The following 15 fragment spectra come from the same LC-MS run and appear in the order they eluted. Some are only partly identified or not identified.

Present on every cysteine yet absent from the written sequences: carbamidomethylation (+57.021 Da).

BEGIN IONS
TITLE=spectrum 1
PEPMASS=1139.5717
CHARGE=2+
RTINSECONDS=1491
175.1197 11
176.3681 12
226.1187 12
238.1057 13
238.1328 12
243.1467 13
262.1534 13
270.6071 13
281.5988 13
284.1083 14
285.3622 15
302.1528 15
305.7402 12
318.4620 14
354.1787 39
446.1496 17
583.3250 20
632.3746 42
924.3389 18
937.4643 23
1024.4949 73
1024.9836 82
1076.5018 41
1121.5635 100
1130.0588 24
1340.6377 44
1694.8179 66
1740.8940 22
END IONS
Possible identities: {"TKPQQPAGEPATQEQPTPESR picked at isotope +1": "fairly confident"}
Chemical formula: C95H153N29O36
Theoretical neutral mass: 2276.1033 Da
Matched intensity: 41%
Backbone bonds with an ion: 5 of 20
Fragment matches:
y1	175.1197
y2	262.1534
y12	1340.6377
y16	1694.8179
y19 2+	1024.4949
b5	583.3250
b9	937.4643
precursor-H2O 2+	1130.0588
internal PAG	226.1187
internal PQQ	354.1787

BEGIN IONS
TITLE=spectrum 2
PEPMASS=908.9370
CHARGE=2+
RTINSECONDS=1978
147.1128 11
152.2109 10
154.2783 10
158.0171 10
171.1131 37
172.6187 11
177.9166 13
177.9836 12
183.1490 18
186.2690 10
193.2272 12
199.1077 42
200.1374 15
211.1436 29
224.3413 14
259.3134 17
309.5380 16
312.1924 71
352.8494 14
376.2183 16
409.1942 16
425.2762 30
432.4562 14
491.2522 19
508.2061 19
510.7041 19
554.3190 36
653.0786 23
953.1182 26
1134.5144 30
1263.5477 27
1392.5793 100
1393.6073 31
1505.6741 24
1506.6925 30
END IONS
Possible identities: {"TPIIEEEQNNSAN[Deamidated]TQK": "leaning", "TPIIEEEQN[Deamidated]NSANTQK": "doubtful", "TPIIEEEQNN[Deamidated]SANTQK": "doubtful"}
The peaks do not settle the modification site.
Protein: Oxidation resistance protein 1 (Oxr1, Q4KMM3)
Species: Mus musculus
Fragment matches (first sequence):
y1	147.1128
y3	376.2183
y11	1263.5477
y12	1392.5793
y13	1505.6741
b2	199.1077
b3	312.1924
b4	425.2762
b5	554.3190
a2	171.1131
internal PI-CO	183.1490
internal PI	211.1436

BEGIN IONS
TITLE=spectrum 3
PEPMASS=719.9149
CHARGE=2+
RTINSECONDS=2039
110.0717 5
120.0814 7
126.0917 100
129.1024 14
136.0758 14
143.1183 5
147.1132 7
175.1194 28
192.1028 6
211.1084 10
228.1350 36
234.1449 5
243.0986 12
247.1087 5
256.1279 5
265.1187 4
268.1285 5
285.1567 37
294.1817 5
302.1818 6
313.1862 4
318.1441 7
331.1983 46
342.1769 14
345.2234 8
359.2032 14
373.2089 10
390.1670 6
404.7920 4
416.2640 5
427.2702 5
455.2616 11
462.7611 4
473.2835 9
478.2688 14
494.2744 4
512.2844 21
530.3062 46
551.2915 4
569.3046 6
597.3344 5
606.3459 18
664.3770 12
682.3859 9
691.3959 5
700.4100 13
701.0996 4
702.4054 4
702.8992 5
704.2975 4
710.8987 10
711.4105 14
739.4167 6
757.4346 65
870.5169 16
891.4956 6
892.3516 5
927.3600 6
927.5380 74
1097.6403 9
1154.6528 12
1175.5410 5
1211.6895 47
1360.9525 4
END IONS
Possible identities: {"LGGGLGGKKES[Dehydrated]GQLR": "tentative", "LGGGLGGKKE[Dehydrated]SGQLR": "doubtful"}
The peaks do not settle the modification site.
Protein: U11/U12 small nuclear ribonucleoprotein 35 kDa protein (Snrnp35, Q9D384)
Species: Mus musculus
Fragment matches (first sequence):
y1	175.1194
y3	416.2640
y4	473.2835
y8	927.5380
y12	1211.6895
y12 2+	606.3459
b3	228.1350
b4	285.1567
b6	455.2616
b7	512.2844
b7-H2O	494.2744
a2	143.1183
a6	427.2702

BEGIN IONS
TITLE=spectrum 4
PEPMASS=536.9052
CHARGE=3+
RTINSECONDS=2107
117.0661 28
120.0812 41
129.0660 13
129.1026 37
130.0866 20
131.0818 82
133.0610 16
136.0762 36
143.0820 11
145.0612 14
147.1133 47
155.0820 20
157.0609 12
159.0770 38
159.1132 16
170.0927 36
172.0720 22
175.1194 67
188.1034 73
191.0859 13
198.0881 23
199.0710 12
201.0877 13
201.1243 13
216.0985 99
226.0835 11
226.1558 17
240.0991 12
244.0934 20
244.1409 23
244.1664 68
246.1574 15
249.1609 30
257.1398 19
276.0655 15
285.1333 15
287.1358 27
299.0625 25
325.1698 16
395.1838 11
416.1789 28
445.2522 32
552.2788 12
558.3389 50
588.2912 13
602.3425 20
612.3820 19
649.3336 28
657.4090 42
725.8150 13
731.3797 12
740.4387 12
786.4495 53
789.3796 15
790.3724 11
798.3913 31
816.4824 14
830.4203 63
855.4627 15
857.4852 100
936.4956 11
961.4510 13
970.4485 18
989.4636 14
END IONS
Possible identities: {"SADCSVEEEPW[Oxidation]KR": "doubtful"}
Fragment matches:
y1	175.1194
y4	602.3425
y5	731.3797
y7	989.4636
y9 2+	588.2912
y11 2+	725.8150
b2	159.0770
a2	131.0818

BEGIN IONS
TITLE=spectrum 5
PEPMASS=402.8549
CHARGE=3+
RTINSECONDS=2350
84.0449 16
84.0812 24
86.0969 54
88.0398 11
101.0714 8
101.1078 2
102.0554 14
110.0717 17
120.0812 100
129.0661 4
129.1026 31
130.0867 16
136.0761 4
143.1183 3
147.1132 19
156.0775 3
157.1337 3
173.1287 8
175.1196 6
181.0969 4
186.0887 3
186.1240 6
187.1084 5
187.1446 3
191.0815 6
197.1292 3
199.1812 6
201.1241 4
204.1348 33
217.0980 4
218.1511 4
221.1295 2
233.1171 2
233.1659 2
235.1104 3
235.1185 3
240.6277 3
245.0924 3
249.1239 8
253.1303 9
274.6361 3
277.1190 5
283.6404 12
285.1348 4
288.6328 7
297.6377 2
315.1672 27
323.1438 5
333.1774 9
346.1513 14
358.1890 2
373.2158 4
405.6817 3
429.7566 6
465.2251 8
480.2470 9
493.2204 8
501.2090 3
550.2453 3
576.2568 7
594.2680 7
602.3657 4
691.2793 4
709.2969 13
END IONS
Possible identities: {"EPHFTDFEGK": "fairly confident"}
Chemical formula: C55H75N13O18
Theoretical neutral mass: 1205.5353 Da
Matched intensity: 66%
Backbone bonds with an ion: 4 of 9
Fragment matches:
y1	147.1132
y2	204.1348
y3	333.1774
y4	480.2470
y4 2+	240.6277
y1-H2O	129.1026
y1-NH3	130.0867
y2-H2O	186.1240
y2-NH3	187.1084
y3-H2O	315.1672
b3-H2O	346.1513
b4-H2O	493.2204
b5-H2O	594.2680
b5-H2O 2+	297.6377
b6-H2O	709.2969
a1	102.0554
internal FT-CO	221.1295
internal PH	235.1185
internal FT	249.1239
internal FE	277.1190
internal HF	285.1348
internal HFTD	501.2090
immonium E-H2O	84.0449
immonium K-NH3	84.0812
immonium D	88.0398
immonium K	101.1078
immonium H	110.0717
immonium F	120.0812

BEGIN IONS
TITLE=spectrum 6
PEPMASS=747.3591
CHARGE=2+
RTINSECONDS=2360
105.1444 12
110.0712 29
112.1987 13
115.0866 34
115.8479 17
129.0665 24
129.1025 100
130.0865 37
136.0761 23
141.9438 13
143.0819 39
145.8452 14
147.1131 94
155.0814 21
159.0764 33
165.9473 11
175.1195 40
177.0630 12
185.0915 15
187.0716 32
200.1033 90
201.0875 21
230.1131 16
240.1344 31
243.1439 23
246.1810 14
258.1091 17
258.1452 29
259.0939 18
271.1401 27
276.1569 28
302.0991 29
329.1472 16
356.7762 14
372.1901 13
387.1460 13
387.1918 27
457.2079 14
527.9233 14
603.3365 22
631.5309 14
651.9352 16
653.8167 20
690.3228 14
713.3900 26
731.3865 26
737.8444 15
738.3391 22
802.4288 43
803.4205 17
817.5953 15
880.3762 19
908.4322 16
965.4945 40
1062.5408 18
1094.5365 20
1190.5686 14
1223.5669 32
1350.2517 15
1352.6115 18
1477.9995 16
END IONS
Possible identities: {"AAGAEEYAQQ[Deamidated]EVVK": "fairly confident", "AAGAEEYAQ[Deamidated]QEVVK": "doubtful"}
The peaks do not settle the modification site.
Chemical formula: C64H100N16O25
Theoretical neutral mass: 1492.7046 Da
Matched intensity: 47%
Backbone bonds with an ion: 10 of 13
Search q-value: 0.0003
Protein: 2',3'-cyclic-nucleotide 3'-phosphodiesterase (Cnp, P16330)
Species: Mus musculus
Fragment matches (first sequence):
y1	147.1131
y2	246.1810
y5	603.3365
y6	731.3865
y7	802.4288
y8	965.4945
y9	1094.5365
y10	1223.5669
b2	143.0819
b3	200.1033
b4	271.1401
y1-H2O	129.1025
y1-NH3	130.0865
y6-H2O	713.3900
a2	115.0866
a4	243.1439
internal GAE	258.1091
internal AQQ[Deamidated]	329.1472
immonium Y	136.0761

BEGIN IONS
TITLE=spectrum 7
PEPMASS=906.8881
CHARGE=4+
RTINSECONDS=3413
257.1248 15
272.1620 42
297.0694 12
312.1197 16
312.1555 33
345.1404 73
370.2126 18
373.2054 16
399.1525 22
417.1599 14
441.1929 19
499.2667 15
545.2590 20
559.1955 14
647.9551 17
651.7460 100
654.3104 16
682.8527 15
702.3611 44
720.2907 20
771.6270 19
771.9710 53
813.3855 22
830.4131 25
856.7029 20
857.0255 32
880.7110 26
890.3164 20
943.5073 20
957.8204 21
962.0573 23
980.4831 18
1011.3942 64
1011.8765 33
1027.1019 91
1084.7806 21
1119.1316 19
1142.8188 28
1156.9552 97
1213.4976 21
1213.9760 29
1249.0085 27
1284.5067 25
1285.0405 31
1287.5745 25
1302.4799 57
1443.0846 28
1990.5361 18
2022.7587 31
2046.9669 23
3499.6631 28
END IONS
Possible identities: {"TVATGDPVDEAAALPGHPQDTYDPEADHECCER picked at isotope +1": "fairly confident"}
Chemical formula: C149H223N43O59S2
Theoretical neutral mass: 3622.5213 Da
Matched intensity: 49%
Backbone bonds with an ion: 11 of 32
Protein: Potassium voltage-gated channel subfamily A member 2 (Kcna2, P63141)
Species: Mus musculus
Fragment matches:
y6	890.3164
y10	1302.4799
y10 2+	651.7460
y16 2+	1011.3942
y17 3+	720.2907
y19 2+	1156.9552
y19 3+	771.6270
y20 2+	1213.4976
y21 2+	1249.0085
y22 2+	1284.5067
y22 3+	856.7029
y27 3+	1027.1019
b3	272.1620
b4	373.2054
b6	545.2590
internal DPV	312.1555
internal QDT	345.1404

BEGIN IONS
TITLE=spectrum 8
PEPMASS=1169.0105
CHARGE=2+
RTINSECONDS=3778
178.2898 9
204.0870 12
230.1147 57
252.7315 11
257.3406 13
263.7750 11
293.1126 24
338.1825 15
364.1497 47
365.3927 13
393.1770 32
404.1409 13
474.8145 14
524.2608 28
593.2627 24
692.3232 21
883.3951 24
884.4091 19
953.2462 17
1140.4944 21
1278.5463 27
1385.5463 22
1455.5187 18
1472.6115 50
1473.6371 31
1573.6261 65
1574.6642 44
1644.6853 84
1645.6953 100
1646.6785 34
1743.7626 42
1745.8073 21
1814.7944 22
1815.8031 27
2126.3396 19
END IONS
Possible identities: {"TQYEAVATSNMQETEEWYR picked at isotope +1": "fairly confident"}
Chemical formula: C100H146N26O37S
Theoretical neutral mass: 2335.0063 Da
Matched intensity: 58%
Backbone bonds with an ion: 10 of 18
Protein: Glial fibrillary acidic protein (Gfap, P03995)
Species: Mus musculus
Fragment matches:
y2	338.1825
y3	524.2608
y6	883.3951
y8	1140.4944
y11	1472.6115
y13	1644.6853
y14	1743.7626
y15	1814.7944
b2	230.1147
b3	393.1770
b6	692.3232
internal YE	293.1126
internal YEA	364.1497
y13 13C	1645.6953
y15 13C	1815.8031

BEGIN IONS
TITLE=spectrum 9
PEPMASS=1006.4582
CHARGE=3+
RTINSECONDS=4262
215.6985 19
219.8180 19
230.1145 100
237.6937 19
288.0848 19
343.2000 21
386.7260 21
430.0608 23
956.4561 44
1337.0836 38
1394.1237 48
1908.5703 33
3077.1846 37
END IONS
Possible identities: {"AASLLEHHASQLCQHVNRDCPGDEDR picked at isotope +2": "tentative", "AASLLEHHASQLCQHVN[Deamidated]RDCPGDEDR picked at isotope +1": "doubtful"}
Deamidation and a 13C precursor both add about 1 Da.
Fragment matches (first sequence):
y22 2+	1337.0836
b3	230.1145
b4	343.2000

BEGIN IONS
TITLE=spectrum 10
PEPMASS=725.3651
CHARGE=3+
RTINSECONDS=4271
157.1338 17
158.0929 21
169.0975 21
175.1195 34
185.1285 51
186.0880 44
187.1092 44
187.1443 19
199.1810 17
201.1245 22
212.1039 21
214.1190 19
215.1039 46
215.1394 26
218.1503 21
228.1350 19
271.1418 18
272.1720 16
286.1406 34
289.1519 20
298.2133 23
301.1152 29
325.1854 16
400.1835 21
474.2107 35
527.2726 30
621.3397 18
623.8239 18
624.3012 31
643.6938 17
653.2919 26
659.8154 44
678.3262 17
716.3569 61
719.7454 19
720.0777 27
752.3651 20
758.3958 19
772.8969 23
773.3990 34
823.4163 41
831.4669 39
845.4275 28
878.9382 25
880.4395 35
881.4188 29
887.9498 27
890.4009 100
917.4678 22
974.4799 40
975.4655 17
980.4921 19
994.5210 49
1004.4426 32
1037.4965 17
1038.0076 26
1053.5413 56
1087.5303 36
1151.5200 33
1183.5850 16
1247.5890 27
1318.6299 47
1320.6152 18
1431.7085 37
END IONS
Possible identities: {"VDGQQ[Deamidated]TIIACIESHQFQAK": "leaning", "VDGQQTIIACIESHQFQAK picked at isotope +1": "doubtful"}
Deamidation and a 13C precursor both add about 1 Da.
Protein: F-actin-capping protein subunit alpha-2 (Capza2, P47754)
Species: Mus musculus
Fragment matches (first sequence):
y2	218.1503
y5	621.3397
y6	758.3958
y7	845.4275
y8	974.4799
y10	1247.5890
y10 2+	624.3012
y11	1318.6299
y11 2+	659.8154
y12	1431.7085
y12 2+	716.3569
y13 2+	772.8969
y14 2+	823.4163
y15 2+	887.9498
y17 2+	980.4921
y18 2+	1038.0076
b2	215.1039
b4	400.1835
b10	1087.5303
y2-NH3	201.1245
y15-H2O 2+	878.9382
b11-NH3	1183.5850
a2	187.1092
internal IIA	298.2133
internal DGQ	301.1152
y13 2+ 13C	773.3990

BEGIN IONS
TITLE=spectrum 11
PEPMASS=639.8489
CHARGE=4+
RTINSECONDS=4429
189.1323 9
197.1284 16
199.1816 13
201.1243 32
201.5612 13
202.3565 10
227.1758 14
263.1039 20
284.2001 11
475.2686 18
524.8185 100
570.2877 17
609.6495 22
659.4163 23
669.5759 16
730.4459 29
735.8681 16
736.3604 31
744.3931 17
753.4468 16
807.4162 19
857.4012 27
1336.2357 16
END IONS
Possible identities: {"TKEQASHLGGAVFSGAGNIAAATGLVK picked at isotope +1": "tentative", "TKEQASHLGGAVFSGAGN[Deamidated]IAAATGLVK": "doubtful"}
Fragment matches (first sequence):
y7	659.4163
y8	730.4459
b15 2+	735.8681

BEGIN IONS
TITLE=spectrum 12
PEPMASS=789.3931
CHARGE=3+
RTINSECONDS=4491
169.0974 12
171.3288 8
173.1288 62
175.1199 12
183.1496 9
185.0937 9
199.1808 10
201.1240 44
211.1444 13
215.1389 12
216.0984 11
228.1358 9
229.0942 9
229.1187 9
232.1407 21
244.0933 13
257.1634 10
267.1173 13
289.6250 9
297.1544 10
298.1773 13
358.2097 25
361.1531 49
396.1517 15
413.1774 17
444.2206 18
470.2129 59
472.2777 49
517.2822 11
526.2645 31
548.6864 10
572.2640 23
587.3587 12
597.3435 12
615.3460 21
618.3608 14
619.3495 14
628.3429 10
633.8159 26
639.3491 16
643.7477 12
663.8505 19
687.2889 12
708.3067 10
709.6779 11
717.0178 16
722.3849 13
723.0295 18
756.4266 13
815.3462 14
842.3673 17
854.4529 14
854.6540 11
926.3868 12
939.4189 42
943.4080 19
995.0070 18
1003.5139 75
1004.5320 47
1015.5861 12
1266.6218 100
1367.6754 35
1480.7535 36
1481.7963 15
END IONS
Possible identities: {"SLCPSGGNILTPLLQQDCHQK": "confident"}
Chemical formula: C99H164N30O33S2
Theoretical neutral mass: 2365.1519 Da
Matched intensity: 51%
Backbone bonds with an ion: 10 of 20
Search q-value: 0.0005
Protein: CD81 antigen (Cd81, P35762)
Species: Mus musculus
Fragment matches:
y4	572.2640
y5	687.2889
y6	815.3462
y7	943.4080
y10	1266.6218
y10 2+	633.8159
y11	1367.6754
y12	1480.7535
y14 2+	854.4529
y18 2+	1003.5139
b2	201.1240
b3	361.1531
y2-H2O	257.1634
y7-NH3	926.3868
y18-NH3 2+	995.0070
a2	173.1288
internal PL-CO	183.1496
internal PS	185.0937
internal PL	211.1444
internal LT	215.1389
internal QD-CO	216.0984
internal NI	228.1358
internal GGN	229.0942
internal QD	244.0933
internal PSGGN	413.1774
internal PSGGNI	526.2645

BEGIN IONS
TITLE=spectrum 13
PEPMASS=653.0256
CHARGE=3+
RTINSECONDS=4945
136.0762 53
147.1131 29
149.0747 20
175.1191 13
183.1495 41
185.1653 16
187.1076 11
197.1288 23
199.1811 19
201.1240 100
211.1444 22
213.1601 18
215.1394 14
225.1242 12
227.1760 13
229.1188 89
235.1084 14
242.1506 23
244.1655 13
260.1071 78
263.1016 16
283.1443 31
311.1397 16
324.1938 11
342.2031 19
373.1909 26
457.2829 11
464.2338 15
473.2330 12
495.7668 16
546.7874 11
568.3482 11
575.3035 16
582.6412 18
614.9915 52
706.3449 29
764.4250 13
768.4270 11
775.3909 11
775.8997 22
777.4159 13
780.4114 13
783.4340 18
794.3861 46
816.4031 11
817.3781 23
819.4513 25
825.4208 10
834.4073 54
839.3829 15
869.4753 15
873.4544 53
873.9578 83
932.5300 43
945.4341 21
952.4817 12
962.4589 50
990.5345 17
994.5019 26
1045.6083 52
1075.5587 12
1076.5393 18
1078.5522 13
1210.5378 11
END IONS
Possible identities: {"LPPVLNLQELEEYRDK picked at isotope +1": "tentative", "LPPVLN[Deamidated]LQELEEYRDK": "doubtful"}
Fragment matches (first sequence):
y1	147.1131
y6	839.3829
y7	952.4817
y12 2+	775.3909
y14 2+	873.4544
y14 3+	582.6412
y15 3+	614.9915
b2	211.1444
y13-NH3 2+	816.4031
a2	183.1495
immonium Y	136.0762
y12 2+ 13C	775.8997
y14 2+ 13C	873.9578

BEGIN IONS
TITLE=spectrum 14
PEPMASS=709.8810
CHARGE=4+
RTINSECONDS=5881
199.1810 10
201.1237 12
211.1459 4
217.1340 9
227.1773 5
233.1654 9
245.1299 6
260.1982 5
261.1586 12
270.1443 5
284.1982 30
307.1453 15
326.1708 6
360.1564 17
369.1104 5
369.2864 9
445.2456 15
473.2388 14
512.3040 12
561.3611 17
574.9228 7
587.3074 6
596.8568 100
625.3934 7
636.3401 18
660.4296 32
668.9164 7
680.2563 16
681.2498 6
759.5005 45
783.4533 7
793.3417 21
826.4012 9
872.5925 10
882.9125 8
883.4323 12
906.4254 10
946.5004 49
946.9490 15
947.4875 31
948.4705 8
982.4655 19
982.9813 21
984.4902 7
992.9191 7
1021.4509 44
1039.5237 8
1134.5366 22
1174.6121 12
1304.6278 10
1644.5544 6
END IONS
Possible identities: {"LFLN[Deamidated]EDDKPHNPMVNAGAIVVTSLIK": "doubtful", "LFLNEDDKPHN[Deamidated]PMVNAGAIVVTSLIK": "doubtful", "LFLNEDDKPHNPMVNAGAIVVTSLIK picked at isotope +1": "doubtful", "LFLNEDDKPHNPMVN[Deamidated]AGAIVVTSLIK": "doubtful"}
Protein: Glutaminase kidney isoform, mitochondrial (Gls, D3Z7P3)
Species: Mus musculus
Fragment matches (first sequence):
y2	260.1982
y5	561.3611
y6	660.4296
y7	759.5005
y8	872.5925
y22 2+	1174.6121
b2	261.1586
b14 2+	826.4012
b18 2+	982.9813
b19 2+	1039.5237
a2	233.1654
internal AIV	284.1982

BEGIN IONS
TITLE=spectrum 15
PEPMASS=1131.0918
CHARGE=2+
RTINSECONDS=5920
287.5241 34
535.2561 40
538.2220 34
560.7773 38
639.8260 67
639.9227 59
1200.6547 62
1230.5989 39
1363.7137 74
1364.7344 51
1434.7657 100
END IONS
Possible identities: {"VAQPTAEQAQAFKNEMQVLR picked at isotope +2": "tentative", "SINPDEAVAYGAAVQAAILSGDK picked at isotope +1": "doubtful"}
The fragments do not clearly separate these candidates.
Fragment matches (first sequence):
y11	1363.7137
y12	1434.7657

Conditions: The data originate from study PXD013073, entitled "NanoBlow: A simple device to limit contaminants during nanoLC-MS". The sample analysed here came from Mus musculus. The study tests a simple gas-curtain device (NanoBlow) that keeps contaminant ions out of the mass spectrometer inlet during nanoLC-MS. A mouse brain tryptic digest was injected repeatedly at two peptide loads to follow contaminant build-up and peptide identifications over many injections. Whole mouse brain lysed in SDC, reduced/alkylated, trypsin digested, HLB-SPE cleanup; Easy-nLC 1000 with 7 cm C18-AQ column, 12 or 120 min gradients, Q Exactive positive mode, top-15 DDA HCD. Experimental condition: material: brain tryptic digest; dose: 100 ng peptide injected. The digestion used trypsin. Setup: Q Exactive, HCD.